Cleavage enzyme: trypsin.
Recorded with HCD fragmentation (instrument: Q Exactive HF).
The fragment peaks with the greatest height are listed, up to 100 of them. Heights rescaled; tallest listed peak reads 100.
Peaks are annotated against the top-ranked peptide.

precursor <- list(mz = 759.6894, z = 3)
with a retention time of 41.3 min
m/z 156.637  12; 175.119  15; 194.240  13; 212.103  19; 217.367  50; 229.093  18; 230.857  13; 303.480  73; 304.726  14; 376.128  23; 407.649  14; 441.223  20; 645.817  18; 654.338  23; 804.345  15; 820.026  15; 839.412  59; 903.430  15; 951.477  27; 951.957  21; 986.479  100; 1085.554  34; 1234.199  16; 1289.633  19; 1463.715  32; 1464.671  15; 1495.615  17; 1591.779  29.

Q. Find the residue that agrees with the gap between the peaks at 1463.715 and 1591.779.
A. A difference of 128.064 is observed; it matches glutamine (Q), residue mass 128.059.

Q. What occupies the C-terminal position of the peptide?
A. Arginine (R)

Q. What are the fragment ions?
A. 175.119 -> y1 +R; 441.223 -> y3 +HE; 654.338 -> y5 +NV; 839.412 -> y7 +GQ; 986.479 -> y8 +F; 1085.554 -> y9 +V; 1289.633 -> y11 +GF; 1463.715 -> y13 +SS; 1591.779 -> y14 +Q; 951.477 -> y17++ +PNV; 229.093 -> b2 +NN; 376.128 -> b3 +M[Oxidation]; 212.103 -> int. PN

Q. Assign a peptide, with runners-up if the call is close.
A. NNM[Oxidation]PNVQSSGFVFGQNVHER [very strong]

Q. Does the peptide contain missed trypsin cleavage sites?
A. No site was missed.